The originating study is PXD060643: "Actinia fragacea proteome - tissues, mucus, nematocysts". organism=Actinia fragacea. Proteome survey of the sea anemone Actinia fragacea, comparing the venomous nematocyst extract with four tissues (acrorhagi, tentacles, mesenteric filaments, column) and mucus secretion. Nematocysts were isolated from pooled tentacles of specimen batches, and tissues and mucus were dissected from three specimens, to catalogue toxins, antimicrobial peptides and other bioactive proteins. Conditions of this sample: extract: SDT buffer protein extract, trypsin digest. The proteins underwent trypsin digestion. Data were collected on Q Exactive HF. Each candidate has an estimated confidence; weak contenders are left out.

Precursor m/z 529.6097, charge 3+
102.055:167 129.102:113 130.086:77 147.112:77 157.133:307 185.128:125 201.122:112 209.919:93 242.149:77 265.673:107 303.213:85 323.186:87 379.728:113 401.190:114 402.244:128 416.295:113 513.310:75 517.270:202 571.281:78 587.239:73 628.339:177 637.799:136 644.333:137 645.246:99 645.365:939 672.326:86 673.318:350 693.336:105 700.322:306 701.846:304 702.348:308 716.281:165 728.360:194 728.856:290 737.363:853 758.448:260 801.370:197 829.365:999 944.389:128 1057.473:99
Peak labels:
y1 147.11
y2 303.21
y3 416.30
y4^2+ 265.67
y5 645.37
y5^2+ 323.19
y6 758.45
y6^2+ 379.73
y10^2+ 644.33
y11^2+ 701.85
y12^2+ 737.36
b2 185.13
b5 571.28
b6 700.32
b7 829.37
b9 1057.47
y1-H2O 129.10
y1-NH3 130.09
y4-NH3 513.31
y5-NH3 628.34
y11-NH3^2+ 693.34
y12-H2O^2+ 728.36
y12-NH3^2+ 728.86
a2 157.13
a6 672.33
a7 801.37
Imm-E 102.06
y11^2+ iso1 702.35
Ranked matches:
* LADRDEEIDNLRK	0.99
Modifications: none | Molecular formula: C65H111N21O25 | Error: +0.8 ppm | Intensity explained: 80% | Protein match: Myosin heavy chain, striated muscle-like isoform X1 (LOC116299520, A0A6P8IE54) | Residues the ladder does not order: R4-D5